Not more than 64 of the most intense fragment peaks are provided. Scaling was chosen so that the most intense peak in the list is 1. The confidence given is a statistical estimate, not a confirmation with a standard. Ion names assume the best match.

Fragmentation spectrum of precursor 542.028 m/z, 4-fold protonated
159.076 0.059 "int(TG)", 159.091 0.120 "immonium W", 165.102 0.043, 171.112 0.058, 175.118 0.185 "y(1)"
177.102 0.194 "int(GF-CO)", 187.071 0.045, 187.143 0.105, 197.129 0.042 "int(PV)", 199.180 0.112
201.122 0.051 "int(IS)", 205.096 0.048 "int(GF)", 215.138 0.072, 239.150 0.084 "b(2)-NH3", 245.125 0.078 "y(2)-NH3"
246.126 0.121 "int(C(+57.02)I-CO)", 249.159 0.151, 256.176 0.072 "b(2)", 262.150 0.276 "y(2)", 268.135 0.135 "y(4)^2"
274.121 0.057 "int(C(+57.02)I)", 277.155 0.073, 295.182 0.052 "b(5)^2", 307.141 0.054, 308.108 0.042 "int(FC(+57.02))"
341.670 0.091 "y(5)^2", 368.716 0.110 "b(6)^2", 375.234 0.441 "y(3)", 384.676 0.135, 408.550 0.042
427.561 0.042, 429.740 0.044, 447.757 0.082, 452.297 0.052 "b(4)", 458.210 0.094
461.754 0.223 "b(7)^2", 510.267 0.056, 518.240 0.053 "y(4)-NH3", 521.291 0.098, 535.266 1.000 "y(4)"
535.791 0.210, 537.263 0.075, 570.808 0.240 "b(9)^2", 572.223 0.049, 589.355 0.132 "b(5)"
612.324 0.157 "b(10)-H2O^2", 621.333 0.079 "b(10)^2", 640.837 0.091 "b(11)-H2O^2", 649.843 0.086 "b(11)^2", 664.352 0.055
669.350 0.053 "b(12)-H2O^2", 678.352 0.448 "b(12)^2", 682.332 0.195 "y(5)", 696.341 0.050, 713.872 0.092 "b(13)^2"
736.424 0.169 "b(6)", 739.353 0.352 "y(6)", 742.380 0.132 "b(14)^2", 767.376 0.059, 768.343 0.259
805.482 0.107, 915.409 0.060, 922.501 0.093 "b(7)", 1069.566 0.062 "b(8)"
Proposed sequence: VRPVHFWFATGGAGFC(+57.02)ISR - 99%
Calculated monoisotopic mass: 2164.0789 Da
Explained intensity: 73%
Protein match: Beta-1,3-N-acetylglucosaminyltransferase lunatic fringe (LFNG, Q8NES3)
Location: 245-263
Observed mass: 2164.083 Da

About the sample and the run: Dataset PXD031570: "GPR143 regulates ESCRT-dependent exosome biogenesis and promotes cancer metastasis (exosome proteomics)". The sample under study is from Homo sapiens. Which instrument? Q Exactive.